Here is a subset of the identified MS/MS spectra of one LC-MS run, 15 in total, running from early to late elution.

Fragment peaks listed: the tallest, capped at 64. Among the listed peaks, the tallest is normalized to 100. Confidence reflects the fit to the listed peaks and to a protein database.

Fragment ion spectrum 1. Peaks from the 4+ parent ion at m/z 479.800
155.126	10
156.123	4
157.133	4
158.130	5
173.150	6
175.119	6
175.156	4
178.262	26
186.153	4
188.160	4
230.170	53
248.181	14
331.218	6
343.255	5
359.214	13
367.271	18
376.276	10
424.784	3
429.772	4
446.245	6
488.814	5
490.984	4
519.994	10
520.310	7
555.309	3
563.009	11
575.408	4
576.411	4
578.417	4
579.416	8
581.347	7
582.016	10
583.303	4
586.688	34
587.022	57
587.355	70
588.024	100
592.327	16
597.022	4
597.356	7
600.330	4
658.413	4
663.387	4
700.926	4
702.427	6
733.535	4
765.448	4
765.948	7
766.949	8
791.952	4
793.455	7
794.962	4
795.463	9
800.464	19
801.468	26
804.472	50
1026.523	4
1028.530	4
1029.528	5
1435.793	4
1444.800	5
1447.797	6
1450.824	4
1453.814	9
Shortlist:
1) [TMT6plex]-ESHK[TMT6plex]QDK[TMT6plex]K[TMT6plex] | 0.90
Annotated peaks: y1 376.28 | y2 733.54 | y2^2 367.27 | y3^2 424.78 | y4^2 488.81 | y6^3 490.98 | y7^3 519.99 | b1 359.21 | b2 446.25 | b3 583.30 | b6^2 592.33 | a1 331.22 | a3 555.31 | cleaved tag 230.17

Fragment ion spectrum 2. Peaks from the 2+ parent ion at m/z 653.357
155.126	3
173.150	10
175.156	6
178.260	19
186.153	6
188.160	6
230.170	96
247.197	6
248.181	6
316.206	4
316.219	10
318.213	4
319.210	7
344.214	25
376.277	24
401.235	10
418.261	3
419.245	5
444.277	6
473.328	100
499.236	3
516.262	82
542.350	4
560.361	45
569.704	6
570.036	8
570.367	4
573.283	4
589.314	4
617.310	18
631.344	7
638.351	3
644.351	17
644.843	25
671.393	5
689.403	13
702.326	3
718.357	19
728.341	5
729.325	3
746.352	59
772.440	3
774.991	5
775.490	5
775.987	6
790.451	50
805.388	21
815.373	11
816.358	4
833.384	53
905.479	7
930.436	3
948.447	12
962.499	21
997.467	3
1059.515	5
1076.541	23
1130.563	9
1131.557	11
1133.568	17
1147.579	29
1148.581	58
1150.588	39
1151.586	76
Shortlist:
1) [TMT6plex]-NGDTESPK[TMT6plex] | 0.99
Annotated peaks: y1 376.28 | y2 473.33 | y3 560.36 | y4 689.40 | y5 790.45 | y6 905.48 | y7 962.50 | b1 344.21 | b2 401.24 | b3 516.26 | b4 617.31 | b5 746.35 | b6 833.38 | b7 930.44 | y3-H2O 542.35 | y4-H2O 671.39 | y5-H2O 772.44 | b3-NH3 499.24 | b5-H2O 728.34 | b5-NH3 729.33 | b6-H2O 815.37 | b6-NH3 816.36 | a1 316.22 | a4 589.31 | a5 718.36 | a6 805.39 | p-H2O^2 644.35 | p-NH3^2 644.84 | cleaved tag 230.17

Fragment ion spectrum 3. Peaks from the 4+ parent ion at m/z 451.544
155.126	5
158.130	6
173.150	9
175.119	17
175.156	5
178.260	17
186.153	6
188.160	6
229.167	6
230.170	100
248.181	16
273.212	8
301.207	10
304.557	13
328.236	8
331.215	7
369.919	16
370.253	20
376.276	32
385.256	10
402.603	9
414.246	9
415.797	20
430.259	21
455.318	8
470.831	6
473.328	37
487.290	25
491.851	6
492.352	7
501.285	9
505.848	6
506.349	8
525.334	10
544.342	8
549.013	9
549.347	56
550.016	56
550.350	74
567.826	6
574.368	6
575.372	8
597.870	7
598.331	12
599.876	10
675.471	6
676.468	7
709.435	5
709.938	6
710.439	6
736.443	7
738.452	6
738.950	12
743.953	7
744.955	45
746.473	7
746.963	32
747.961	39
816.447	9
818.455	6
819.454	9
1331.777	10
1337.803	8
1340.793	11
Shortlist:
1) [TMT6plex]-AAEK[TMT6plex]DK[TMT6plex]PK[TMT6plex] | 0.90
Annotated peaks: y1 376.28 | y2 473.33 | y3^2 415.80 | b1 301.21 | b3 501.29 | b5^2 487.29 | y2-H2O 455.32 | a1 273.21 | cleaved tag 230.17

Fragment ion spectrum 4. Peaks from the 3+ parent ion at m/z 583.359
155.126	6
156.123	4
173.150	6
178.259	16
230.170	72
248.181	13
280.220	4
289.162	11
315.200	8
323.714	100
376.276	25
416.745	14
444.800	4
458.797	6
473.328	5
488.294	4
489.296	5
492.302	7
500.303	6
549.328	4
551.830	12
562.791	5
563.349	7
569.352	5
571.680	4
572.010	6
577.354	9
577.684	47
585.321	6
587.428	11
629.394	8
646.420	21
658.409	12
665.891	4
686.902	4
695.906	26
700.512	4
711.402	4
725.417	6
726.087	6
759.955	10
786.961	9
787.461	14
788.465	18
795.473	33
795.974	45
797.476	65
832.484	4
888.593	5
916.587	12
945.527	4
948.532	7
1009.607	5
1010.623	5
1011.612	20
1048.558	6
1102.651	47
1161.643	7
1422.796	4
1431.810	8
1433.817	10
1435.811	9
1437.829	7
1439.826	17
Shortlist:
1) [TMT6plex]-K[TMT6plex]LSEADNRK[TMT6plex] | 0.99
Annotated peaks: y1 376.28 | y3 646.42 | y3^2 323.71 | y5 832.48 | y5^2 416.75 | y7 1048.56 | y8 1161.64 | b1 587.43 | b2 700.51 | b4 916.59 | b4^2 458.80 | b6 1102.65 | b6^2 551.83 | b8^2 686.90 | y3-NH3 629.39 | y3-NH3^2 315.20 | a4 888.59 | p-H2O^3 577.35 | p-NH3^3 577.68 | cleaved tag 230.17

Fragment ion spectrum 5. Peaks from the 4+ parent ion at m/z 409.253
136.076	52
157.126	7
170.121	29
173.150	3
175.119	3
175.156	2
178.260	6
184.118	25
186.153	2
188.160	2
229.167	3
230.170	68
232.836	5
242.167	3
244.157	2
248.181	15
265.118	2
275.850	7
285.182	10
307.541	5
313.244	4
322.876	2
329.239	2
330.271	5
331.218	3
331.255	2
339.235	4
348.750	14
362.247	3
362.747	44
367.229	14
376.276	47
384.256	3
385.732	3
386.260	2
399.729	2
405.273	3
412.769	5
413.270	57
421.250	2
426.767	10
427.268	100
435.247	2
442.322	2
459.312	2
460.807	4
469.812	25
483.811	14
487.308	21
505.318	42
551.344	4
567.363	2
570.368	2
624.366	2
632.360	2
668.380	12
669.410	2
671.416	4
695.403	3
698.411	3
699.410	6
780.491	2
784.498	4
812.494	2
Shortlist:
1) [TMT6plex]-HK[TMT6plex]ELYEK[TMT6plex] | 0.99
Annotated peaks: y1 376.28 | y2 505.32 | y3 668.38 | b1 367.23 | b1^2 184.12 | b2^2 362.75 | b2^3 242.17 | b3^2 427.27 | b3^3 285.18 | b4^2 483.81 | b4^3 322.88 | y2-H2O 487.31 | y2-H2O^2 244.16 | a1 339.24 | immonium Y 136.08 | cleaved tag 230.17

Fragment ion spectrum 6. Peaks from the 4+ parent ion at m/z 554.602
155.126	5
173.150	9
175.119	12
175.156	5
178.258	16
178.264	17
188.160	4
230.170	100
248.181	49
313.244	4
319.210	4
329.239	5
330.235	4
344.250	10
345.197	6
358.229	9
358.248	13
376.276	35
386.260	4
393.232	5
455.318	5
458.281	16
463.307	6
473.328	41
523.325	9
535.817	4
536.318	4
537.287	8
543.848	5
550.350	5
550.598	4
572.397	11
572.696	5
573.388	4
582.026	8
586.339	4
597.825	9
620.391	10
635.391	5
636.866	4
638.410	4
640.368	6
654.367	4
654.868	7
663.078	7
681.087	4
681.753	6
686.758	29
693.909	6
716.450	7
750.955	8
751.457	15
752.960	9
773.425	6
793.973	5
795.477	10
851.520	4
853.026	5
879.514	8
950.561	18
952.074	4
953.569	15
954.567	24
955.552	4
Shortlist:
1) [TMT6plex]-QK[TMT6plex]PEETTLK[TMT6plex]PK[TMT6plex] | 0.99
Annotated peaks: y1 376.28 | y2 473.33 | y6^2 573.39 | y9^2 750.96 | b1 358.23 | b2^2 358.25 | b5^2 535.82 | b6^2 586.34 | b7^2 636.87 | y2-H2O 455.32 | a1 330.24 | p-NH3^4 550.35 | cleaved tag 230.17 | b5^2 isotope 536.32 | p-NH3^4 isotope 550.60

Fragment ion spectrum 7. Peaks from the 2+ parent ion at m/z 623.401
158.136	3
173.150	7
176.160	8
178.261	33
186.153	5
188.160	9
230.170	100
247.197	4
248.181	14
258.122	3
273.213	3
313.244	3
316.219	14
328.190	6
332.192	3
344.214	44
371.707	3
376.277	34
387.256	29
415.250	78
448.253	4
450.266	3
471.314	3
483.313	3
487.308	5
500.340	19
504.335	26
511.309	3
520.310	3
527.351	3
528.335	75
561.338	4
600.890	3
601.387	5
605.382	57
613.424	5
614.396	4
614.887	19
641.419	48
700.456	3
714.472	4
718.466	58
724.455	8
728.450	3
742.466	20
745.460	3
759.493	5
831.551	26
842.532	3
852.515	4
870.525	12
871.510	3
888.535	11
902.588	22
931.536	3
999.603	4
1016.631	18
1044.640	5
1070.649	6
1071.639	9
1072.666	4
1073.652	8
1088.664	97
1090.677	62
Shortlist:
1) [TMT6plex]-NAILTQK[TMT6plex] | 0.99
Annotated peaks: y1 376.28 | y2 504.34 | y3 605.38 | y4 718.47 | y5 831.55 | y6 902.59 | b1 344.21 | b2 415.25 | b3 528.34 | b4 641.42 | b5 742.47 | b6 870.53 | y2-NH3 487.31 | y4-H2O 700.46 | b3-NH3 511.31 | b5-H2O 724.46 | b6-H2O 852.52 | a1 316.22 | a2 387.26 | a3 500.34 | a4 613.42 | a5 714.47 | a6 842.53 | p-H2O^2 614.40 | p-NH3^2 614.89 | cleaved tag 230.17

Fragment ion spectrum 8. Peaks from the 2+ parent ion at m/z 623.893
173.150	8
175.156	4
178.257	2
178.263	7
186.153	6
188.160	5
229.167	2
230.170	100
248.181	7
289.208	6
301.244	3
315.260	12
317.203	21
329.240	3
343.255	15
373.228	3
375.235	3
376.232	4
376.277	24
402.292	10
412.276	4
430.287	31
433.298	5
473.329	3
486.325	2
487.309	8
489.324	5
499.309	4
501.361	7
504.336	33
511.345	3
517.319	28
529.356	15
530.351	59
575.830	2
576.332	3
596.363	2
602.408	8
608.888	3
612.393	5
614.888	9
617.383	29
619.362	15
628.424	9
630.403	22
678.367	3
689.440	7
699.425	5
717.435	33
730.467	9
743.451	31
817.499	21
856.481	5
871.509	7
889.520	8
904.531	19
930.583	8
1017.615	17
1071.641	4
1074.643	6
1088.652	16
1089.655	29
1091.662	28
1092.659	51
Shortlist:
1) [TMT6plex]-LSVVDQK[TMT6plex] | 0.99
Annotated peaks: y1 376.28 | y2 504.34 | y3 619.36 | y5 817.50 | y6 904.53 | b1 343.26 | b2 430.29 | b3 529.36 | b4 628.42 | b5 743.45 | b6 871.51 | y2-H2O 486.33 | y2-NH3 487.31 | b2-H2O 412.28 | b3-H2O 511.35 | a1 315.26 | a2 402.29 | a3 501.36 | p-H2O^2 614.89 | cleaved tag 230.17

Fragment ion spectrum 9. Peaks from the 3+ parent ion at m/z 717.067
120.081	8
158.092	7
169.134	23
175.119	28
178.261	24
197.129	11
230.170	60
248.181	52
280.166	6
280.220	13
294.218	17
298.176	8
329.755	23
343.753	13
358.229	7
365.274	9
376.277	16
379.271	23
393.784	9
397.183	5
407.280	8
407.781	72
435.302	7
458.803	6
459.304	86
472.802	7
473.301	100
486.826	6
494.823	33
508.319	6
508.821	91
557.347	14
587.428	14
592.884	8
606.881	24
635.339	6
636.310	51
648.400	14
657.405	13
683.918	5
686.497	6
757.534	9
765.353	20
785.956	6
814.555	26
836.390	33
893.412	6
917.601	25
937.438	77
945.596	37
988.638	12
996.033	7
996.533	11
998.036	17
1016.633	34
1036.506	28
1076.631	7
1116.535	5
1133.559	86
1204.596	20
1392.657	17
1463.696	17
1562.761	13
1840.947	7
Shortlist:
1) [TMT6plex]-K[TMT6plex]VAGMAPVTAEGFQER | 0.99
Annotated peaks: y1 175.12 | y5 636.31 | y6 765.35 | y7 836.39 | y8 937.44 | y9 1036.51 | y10 1133.56 | y11 1204.60 | y13 1392.66 | y14 1463.70 | y15 1562.76 | b1 587.43 | b1^2 294.22 | b2 686.50 | b2^2 343.75 | b3 757.53 | b3^2 379.27 | b4 814.56 | b4^2 407.78 | b5 945.60 | b5^2 473.30 | b6 1016.63 | b6^2 508.82 | b7^2 557.35 | b8^2 606.88 | b9^2 657.41 | b12^2 785.96 | y1-NH3 158.09 | y10-NH3 1116.54 | b9-H2O^2 648.40 | b10-H2O^2 683.92 | a5 917.60 | a6 988.64 | int PV-CO 169.13 | int PV 197.13 | int PVT-H2O 280.17 | int PVT 298.18 | immonium F 120.08 | cleaved tag 230.17

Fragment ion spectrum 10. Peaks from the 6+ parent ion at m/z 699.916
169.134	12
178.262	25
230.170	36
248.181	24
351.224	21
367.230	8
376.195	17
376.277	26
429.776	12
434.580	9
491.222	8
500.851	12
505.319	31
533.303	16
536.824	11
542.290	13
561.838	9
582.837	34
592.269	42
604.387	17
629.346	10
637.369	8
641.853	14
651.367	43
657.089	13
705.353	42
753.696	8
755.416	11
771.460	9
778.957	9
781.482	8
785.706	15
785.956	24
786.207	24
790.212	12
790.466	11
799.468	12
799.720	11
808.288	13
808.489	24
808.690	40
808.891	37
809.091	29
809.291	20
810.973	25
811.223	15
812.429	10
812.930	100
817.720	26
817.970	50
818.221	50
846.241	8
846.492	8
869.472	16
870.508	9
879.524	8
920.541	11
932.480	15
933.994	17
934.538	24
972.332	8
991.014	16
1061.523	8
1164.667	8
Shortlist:
1) [TMT6plex]-K[TMT6plex]GYEEVHVPALK[TMT6plex]PK[TMT6plex]PFGSEEQLLPVEK[TMT6plex] | 0.90
Annotated peaks: y1 376.28 | y2 505.32 | y3 604.39 | y4^2 351.22 | b5^2 533.30 | b6 1164.67 | b6^2 582.84 | b7^2 651.37 | b7^3 434.58 | cleaved tag 230.17

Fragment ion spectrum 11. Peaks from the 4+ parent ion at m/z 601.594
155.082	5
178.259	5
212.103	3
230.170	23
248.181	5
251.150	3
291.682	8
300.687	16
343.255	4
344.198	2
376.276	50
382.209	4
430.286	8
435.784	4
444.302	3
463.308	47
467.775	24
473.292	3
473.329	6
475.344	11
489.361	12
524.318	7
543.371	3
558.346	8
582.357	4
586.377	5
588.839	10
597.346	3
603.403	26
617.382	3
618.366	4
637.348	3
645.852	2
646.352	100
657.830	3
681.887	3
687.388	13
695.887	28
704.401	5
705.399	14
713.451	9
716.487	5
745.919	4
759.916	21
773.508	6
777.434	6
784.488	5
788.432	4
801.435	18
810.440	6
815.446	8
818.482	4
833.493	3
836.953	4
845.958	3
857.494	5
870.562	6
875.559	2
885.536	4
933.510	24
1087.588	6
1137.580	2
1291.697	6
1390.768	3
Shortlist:
1) [TMT6plex]-MK[TMT6plex]TDLEDVQTALHSK[TMT6plex] | 0.99
Annotated peaks: y1 376.28 | y2 463.31 | y3^2 300.69 | y4 713.45 | y5 784.49 | y6 885.54 | b4^2 467.78 | b5^2 524.32 | b6^2 588.84 | b7 1291.70 | b7^2 646.35 | b8 1390.77 | b8^2 695.89 | b9^2 759.92 | b10^2 810.44 | b11^2 845.96 | y3-H2O 582.36 | y3-H2O^2 291.68 | b7-H2O^2 637.35 | b10-H2O^2 801.44 | b11-H2O^2 836.95 | int LH 251.15 | cleaved tag 230.17
Probable second peptide in the scan: [TMT6plex]-TVQEQLSALQVK[TMT6plex] (3+, m/z 601.36): b2 430.29 | y2 475.34 | b3 558.35 | y3 603.40 | b4 687.39 | y4 716.49 | b5 815.45

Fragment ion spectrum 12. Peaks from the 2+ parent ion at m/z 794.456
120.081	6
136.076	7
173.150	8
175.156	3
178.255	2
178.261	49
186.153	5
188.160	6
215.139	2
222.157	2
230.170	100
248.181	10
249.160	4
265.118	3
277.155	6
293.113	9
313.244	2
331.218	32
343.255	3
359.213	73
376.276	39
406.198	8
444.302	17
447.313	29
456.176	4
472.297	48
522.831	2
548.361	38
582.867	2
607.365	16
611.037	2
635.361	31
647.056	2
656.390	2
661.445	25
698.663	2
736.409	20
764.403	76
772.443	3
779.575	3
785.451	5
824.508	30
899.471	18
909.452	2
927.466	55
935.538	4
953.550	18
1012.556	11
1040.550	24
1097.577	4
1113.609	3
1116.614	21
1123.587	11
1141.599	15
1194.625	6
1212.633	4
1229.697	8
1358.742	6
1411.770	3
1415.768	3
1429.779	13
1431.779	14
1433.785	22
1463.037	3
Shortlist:
1) [TMT6plex]-ELYEYLTAK[TMT6plex] | 0.99
Annotated peaks: y1 376.28 | y2 447.31 | y3 548.36 | y4 661.45 | y5 824.51 | y6 953.55 | y7 1116.61 | y8 1229.70 | b1 359.21 | b2 472.30 | b3 635.36 | b4 764.40 | b5 927.47 | b6 1040.55 | b7 1141.60 | b8 1212.63 | y6-H2O 935.54 | b5-H2O 909.45 | b7-H2O 1123.59 | b8-H2O 1194.63 | a1 331.22 | a2 444.30 | a3 607.37 | a4 736.41 | a5 899.47 | a6 1012.56 | a7 1113.61 | p-H2O^2 785.45 | int LT 215.14 | int LY-CO 249.16 | int YE-CO 265.12 | int LY 277.16 | int YE 293.11 | int LYE 406.20 | int YEY 456.18 | immonium Y 136.08 | cleaved tag 230.17

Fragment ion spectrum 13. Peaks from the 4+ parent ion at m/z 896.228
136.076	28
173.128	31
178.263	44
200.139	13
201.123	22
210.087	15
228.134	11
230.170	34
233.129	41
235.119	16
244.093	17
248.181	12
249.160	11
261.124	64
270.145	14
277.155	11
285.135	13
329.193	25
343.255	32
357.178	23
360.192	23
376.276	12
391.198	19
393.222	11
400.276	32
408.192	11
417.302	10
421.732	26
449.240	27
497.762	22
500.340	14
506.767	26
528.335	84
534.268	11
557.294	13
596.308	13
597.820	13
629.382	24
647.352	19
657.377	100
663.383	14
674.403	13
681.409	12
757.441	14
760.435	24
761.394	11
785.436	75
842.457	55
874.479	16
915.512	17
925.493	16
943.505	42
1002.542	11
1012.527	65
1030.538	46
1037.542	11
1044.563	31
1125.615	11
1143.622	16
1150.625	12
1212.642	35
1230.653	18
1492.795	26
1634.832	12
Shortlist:
1) [TMT6plex]-LGQEQGTSLSLENLYLNPHEGLLLHFPYVA | 0.90
Annotated peaks: y4 449.24 | y5 596.31 | y13 1492.80 | b1 343.26 | b2 400.28 | b3 528.34 | b4 657.38 | b5 785.44 | b6 842.46 | b7 943.51 | b8 1030.54 | b9 1143.62 | b10 1230.65 | b7-H2O 925.49 | b8-H2O 1012.53 | b9-H2O 1125.62 | b10-H2O 1212.64 | a3 500.34 | a4 629.38 | a5 757.44 | a7 915.51 | a8 1002.54 | int SL-CO 173.13 | int NL-CO 200.14 | int SL 201.12 | int NL 228.13 | int PY-CO 233.13 | int PH 235.12 | int EN 244.09 | int LY-CO 249.16 | int PY 261.12 | int LY 277.16 | int HF 285.14 | int LEN 357.18 | int PYV 360.19 | int NLY 391.20 | int FPY 408.19 | int PHEGL 534.27 | int PHEGLL 647.35 | immonium Y 136.08 | cleaved tag 230.17

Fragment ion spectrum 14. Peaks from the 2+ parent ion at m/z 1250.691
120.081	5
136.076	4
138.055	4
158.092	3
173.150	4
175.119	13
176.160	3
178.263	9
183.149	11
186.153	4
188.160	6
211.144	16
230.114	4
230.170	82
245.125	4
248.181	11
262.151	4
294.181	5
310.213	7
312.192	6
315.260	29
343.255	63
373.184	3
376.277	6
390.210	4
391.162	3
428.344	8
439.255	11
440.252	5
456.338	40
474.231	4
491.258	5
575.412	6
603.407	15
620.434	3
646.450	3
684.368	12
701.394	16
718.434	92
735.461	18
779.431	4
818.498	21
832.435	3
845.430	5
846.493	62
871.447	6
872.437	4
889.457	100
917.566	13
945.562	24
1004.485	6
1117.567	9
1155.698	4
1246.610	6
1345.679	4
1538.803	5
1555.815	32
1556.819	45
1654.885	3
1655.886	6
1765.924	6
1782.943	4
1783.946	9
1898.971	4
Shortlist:
1) [TMT6plex]-LLFDQVPLVEIDGMPLTQSR | 0.99
Annotated peaks: y1 175.12 | y2 262.15 | y3 390.21 | y4 491.26 | y6 701.39 | y7 832.44 | y8 889.46 | y9 1004.49 | y10 1117.57 | y11 1246.61 | y12 1345.68 | y14 1555.82 | y15 1654.89 | y16 1782.94 | b1 343.26 | b2 456.34 | b3 603.41 | b4 718.43 | b5 846.49 | b6 945.56 | b8 1155.70 | y1-NH3 158.09 | y2-NH3 245.13 | y3-NH3 373.18 | y4-NH3 474.23 | y6-NH3 684.37 | y8-H2O 871.45 | y8-NH3 872.44 | y14-NH3 1538.80 | y16-NH3 1765.92 | a1 315.26 | a2 428.34 | a3 575.41 | a5 818.50 | a6 917.57 | int PL-CO 183.15 | int PL 211.14 | int TQ 230.11 | int PLT-H2O 294.18 | int VPL 310.21 | int PLT 312.19 | int FDQ 391.16 | int PLVE 439.26 | int PLTQ 440.25 | immonium F 120.08 | cleaved tag 230.17 | y14 isotope 1556.82 | y15 isotope 1655.89

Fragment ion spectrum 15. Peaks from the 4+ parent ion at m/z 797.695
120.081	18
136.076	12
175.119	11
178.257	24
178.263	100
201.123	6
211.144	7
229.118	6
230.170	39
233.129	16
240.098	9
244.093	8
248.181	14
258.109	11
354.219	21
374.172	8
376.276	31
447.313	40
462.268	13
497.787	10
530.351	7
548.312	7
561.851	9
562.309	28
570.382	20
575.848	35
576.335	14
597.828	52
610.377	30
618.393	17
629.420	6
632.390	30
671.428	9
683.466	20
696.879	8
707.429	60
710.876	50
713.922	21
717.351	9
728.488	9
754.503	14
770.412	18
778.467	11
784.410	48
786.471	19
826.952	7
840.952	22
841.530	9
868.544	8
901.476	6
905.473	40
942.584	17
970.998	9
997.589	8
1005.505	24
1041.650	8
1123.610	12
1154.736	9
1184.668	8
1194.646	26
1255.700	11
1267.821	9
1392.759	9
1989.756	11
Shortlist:
1) [TMT6plex]-IGGILANELSVDEAALHAAVIAINEAIDR | 0.90
Annotated peaks: y1 175.12 | y6 717.35 | y8 901.48 | y11 1184.67 | y12 1255.70 | y13 1392.76 | y13^2 696.88 | b4 570.38 | b5 683.47 | b6 754.50 | b7 868.54 | b8 997.59 | y10-H2O^2 548.31 | cleaved tag 230.17

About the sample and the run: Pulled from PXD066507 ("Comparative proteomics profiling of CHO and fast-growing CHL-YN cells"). The material is from Cricetulus griseus. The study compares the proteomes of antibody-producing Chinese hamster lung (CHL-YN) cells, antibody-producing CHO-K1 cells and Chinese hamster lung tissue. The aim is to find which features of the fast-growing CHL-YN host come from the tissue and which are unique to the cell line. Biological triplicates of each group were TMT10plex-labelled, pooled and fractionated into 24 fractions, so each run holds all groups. The peptides come from proteins digested with trypsin. MS instrument: Orbitrap Fusion Lumos | fragmentation: HCD.